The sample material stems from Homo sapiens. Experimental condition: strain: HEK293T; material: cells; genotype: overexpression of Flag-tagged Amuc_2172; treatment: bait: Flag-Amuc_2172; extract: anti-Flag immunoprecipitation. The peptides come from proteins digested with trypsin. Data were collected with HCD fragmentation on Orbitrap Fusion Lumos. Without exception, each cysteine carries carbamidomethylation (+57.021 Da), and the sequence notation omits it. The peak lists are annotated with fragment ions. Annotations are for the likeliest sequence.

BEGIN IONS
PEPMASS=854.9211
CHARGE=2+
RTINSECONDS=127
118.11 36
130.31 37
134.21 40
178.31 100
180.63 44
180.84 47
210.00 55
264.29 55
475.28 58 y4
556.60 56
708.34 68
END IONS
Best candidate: INNENM[Oxidation]TKCLQSLK
Confidence in the match: 60%
Close rivals: something unlisted (prob. 40%)
Precursor neutral mass: 1707.828 Da